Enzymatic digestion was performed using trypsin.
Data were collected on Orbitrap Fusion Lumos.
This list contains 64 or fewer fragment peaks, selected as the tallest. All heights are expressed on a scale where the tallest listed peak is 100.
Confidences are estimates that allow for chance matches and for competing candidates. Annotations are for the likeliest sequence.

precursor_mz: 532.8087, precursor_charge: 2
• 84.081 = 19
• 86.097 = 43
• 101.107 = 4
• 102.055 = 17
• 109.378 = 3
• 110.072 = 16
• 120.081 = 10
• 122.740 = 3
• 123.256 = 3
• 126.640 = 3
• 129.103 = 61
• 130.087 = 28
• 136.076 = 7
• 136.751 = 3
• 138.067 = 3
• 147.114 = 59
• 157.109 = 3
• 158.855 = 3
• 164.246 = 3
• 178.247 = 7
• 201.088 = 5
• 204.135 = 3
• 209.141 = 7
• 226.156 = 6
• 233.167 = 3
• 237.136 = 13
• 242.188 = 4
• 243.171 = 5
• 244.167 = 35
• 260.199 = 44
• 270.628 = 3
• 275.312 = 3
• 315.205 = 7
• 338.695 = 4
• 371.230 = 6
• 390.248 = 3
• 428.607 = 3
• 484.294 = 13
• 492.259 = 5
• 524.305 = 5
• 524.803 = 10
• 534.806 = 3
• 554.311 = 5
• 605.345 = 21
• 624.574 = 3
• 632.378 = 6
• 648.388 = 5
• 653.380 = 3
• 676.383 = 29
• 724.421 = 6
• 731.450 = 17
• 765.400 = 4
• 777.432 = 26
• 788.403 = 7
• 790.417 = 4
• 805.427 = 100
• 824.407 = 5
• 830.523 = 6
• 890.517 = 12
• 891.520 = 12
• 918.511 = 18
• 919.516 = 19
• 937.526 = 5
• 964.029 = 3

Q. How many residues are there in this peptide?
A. 9 residues.

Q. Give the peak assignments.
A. 84.081 immonium K-NH3; 86.097 immonium L/I; 101.107 immonium K; 102.055 immonium E; 129.103 y(1)-H2O; 130.087 y(1)-NH3; 136.076 immonium Y; 147.114 y(1); 201.088 int(AE); 242.188 y(2)-H2O; 243.171 y(2)-NH3; 260.199 y(2); 338.695 b(6)++; 371.230 y(3)-H2O; 492.259 b(4); 605.345 b(5); 648.388 a(6); 676.383 b(6); 777.432 a(7); 788.403 b(7)-NH3; 805.427 b(7); 890.517 a(8); 891.520 a(8) iso1; 918.511 b(8); 919.516 b(8) iso1

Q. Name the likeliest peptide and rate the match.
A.
#1 RTAYLAELK [near certain]

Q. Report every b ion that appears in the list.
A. b4, b5, b6, b7 and b8.

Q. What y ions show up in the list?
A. y1 and y2.

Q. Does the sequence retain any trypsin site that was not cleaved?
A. The peptide has 1, after R1.